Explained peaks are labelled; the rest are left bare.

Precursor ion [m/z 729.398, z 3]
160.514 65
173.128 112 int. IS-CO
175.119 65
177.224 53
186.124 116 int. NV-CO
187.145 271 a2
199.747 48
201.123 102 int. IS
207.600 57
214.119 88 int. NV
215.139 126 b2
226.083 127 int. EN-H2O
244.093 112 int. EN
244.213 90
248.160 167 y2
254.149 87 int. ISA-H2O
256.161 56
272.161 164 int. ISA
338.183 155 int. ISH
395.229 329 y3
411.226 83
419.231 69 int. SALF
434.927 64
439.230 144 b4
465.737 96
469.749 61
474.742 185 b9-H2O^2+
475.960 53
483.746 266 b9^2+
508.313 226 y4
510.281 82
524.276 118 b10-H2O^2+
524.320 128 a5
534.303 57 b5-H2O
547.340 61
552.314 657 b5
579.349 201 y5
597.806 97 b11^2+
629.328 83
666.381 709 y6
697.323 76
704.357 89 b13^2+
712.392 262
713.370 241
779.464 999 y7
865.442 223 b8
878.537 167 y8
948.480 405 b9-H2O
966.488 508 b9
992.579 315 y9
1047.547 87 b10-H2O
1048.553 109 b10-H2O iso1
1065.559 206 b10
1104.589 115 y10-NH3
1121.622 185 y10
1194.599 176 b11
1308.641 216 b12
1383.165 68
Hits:
1. TISHLPTDTVENVISALFTK | very strong
Modifications: none | Molecular formula: C98H160N24O32 | Matched intensity: 84% | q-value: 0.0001 | Protein: phosphatidylinositol 3-kinase (EHI_095130, C4M4S6) | Residues: 261-280 | Neutral mass: 2185.172 Da | Order taken from the database: T1-I2, S3-H4, P6-D8, T19-K20

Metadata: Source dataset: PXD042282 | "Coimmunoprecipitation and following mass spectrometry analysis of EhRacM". Taxon: Entamoeba histolytica HM-1:IMSS. Sample conditions: strain: HM-1:IMSS; material: trophozoites; genotype: empty vector (pEhEx-HA mock); treatment: DSP crosslinking; medium: BIS medium; extract: anti-HA co-immunoprecipitation eluate. Protease used: trypsin. Tandem mass spectra were obtained on Orbitrap Fusion Lumos.